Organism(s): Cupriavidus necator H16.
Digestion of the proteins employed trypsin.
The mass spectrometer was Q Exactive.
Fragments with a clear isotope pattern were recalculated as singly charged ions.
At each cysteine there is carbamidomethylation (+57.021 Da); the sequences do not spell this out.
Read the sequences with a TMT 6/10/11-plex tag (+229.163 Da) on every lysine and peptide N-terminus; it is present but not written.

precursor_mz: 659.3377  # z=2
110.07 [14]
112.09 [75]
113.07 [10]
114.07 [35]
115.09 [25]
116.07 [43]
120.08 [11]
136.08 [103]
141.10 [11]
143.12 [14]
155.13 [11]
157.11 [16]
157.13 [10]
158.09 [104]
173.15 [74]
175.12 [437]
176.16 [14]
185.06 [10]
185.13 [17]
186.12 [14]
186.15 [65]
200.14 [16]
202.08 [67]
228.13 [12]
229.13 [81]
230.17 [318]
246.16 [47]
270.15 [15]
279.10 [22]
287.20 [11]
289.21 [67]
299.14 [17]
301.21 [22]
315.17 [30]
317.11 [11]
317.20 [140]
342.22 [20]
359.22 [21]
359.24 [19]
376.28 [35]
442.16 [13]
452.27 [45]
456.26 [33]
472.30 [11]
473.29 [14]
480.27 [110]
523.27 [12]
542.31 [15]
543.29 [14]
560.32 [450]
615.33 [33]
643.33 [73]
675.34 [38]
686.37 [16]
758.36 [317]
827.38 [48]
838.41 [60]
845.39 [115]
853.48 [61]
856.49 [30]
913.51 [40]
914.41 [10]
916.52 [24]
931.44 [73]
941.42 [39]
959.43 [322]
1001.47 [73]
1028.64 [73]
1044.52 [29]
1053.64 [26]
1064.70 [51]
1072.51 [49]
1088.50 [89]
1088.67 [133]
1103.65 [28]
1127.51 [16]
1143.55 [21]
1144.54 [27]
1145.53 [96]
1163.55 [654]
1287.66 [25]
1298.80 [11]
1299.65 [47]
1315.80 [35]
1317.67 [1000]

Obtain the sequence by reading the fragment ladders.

The precursor appears at m/z 659.3377 with charge 2+; its neutral mass is 1316.661 Da.

Beginning at water plus a proton (19.018), read the y ions from the C-terminus:
y1 175.12: +156.10 = R
y2 246.16: +71.04 = A
y3 359.24: +113.08 = L/I
y4 473.29: +114.05 = N
y5 560.32: +87.03 = S
y6 675.34: +115.02 = D
y7 838.41: +163.07 = Y
y8 1001.47: +163.06 = Y
From the last y ion to the whole peptide (MH+): 316.20 = S with the terminal +229.16

From the N-terminus, the b series, with one proton (1.007) as its origin:
b1 317.20: +316.19 = S with the terminal +229.16
b2 480.27: +163.07 = Y
b3 643.33: +163.06 = Y
b4 758.36: +115.03 = D
b5 845.39: +87.03 = S
b6 959.43: +114.04 = N
b7 1072.51: +113.08 = L/I
b8 1143.55: +71.04 = A
MH+ - H2O - last b ion: 156.11 = R

SYYDSNIAR matches; calculated mass 1316.656 Da. Telling L from I takes more than these masses.

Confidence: confident, 99%
Annotation: 175.12 (y1) | 246.16 (y2) | 359.24 (y3) | 473.29 (y4) | 560.32 (y5) | 675.34 (y6) | 838.41 (y7) | 1001.47 (y8) | 317.20 (b1) | 480.27 (b2) | 643.33 (b3) | 758.36 (b4) | 845.39 (b5) | 959.43 (b6) | 1072.51 (b7) | 1143.55 (b8) | 157.11 (y1-18) | 158.09 (y1-17) | 229.13 (y2-17) | 342.22 (y3-17) | 456.26 (y4-17) | 542.31 (y5-18) | 543.29 (y5-17) | 827.38 (b5-18) | 941.42 (b6-18) | 289.21 (a1) | 452.27 (a2) | 615.33 (a3) | 931.44 (a6) | 1044.52 (a7) | 1317.67 (parent) | 157.13 (int. IA-28) | 185.13 (int. IA) | 200.14 (int. NI-28) | 202.08 (int. SN) | 228.13 (int. NI) | 279.10 (int. YD) | 315.17 (int. SNI) | 317.11 (int. DSN) | 442.16 (int. YYD) | 112.09 (Imm-R-17) | 136.08 (Imm-Y) | 230.17 (whole tag)